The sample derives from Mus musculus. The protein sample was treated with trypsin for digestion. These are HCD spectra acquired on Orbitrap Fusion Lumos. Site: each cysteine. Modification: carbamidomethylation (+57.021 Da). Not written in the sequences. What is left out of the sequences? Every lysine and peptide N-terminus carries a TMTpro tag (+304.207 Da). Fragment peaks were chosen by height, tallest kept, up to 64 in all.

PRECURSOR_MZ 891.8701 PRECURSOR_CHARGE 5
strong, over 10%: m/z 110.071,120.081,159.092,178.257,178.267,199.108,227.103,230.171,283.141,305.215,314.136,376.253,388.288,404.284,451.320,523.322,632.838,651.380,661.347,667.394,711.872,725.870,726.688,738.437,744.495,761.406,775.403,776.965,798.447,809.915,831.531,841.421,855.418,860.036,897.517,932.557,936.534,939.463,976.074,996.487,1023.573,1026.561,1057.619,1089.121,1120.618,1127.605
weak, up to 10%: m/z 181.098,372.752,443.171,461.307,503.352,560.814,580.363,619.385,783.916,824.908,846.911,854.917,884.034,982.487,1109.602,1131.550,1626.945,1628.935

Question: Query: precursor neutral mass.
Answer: First m/z − 1.00728, then × 5: 4454.314 Da.

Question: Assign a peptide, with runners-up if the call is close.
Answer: {"AFQFVETHGEVCPANWTPESPTIKPSPTASKE": "firm, 99%"}

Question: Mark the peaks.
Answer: 855.42 [b12++] | 1120.62 [y8] | 725.87 [b10++] | 775.40 [b11++] | 159.09 [Imm-W] | 1089.12 [y15++] | 996.49 [b15++] | 932.56 [y12++] | 936.53 [y6] | 776.97 [y9++] | 305.22 [cleaved tag] | 939.46 [b14++] | 314.14 [int(PES)] | 661.35 [b9++] | 1026.56 [b6] | 227.10 [int(PE)] | 1127.61 [b7] | 798.45 [b4] | 667.39 [y3] | 651.38 [b3] | 976.07 [y13++] | 199.11 [int(TP)] | 283.14 [int(PAN)] | 897.52 [b5] | 744.50 [int(PTIK)] | 110.07 [Imm-H] | 376.25 [b1] | 523.32 [b2] | 632.84 [b8++] | 738.44 [y4] | 120.08 [Imm-F] | 1023.57 [y7] | 580.36 [y2] | 846.91 [b12-NH3++] | 181.10 [int(TP-H2O)] | 443.17 [int(CPAN)] | 884.03 [y11++] | 1109.60 [b7-H2O] | 560.81 [y8++]

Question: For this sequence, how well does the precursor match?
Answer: Compared with the calculated m/z (891.8680), the error amounts to +2.3 ppm.

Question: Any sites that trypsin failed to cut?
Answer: The peptide has 1, after K31.